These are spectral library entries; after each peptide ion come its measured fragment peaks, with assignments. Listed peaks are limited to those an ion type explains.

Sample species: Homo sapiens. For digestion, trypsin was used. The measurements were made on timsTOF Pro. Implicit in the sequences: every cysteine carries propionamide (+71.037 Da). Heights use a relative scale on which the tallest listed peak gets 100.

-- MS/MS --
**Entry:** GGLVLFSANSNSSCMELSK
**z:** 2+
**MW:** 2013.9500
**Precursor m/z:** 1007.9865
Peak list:
228.137, 43 b3; 327.203, 58 b4; 347.235, 38 y3; 440.287, 100 b5
559.361, 81 a6; 587.358, 59 b6; 607.312, 29 y5; 674.393, 52 b7
717.427, 23 a8; 745.431, 51 b8; 781.355, 24 y6; 868.390, 40 y7
946.493, 28 b10; 999.478, 50 p-NH3++; 1156.499, 29 y10; 1157.507, 37 y10 isotope
1270.552, 48 y11; 1341.576, 41 y12; 1428.614, 58 y13; 1429.606, 62 y13 isotope
Certainty: 0.99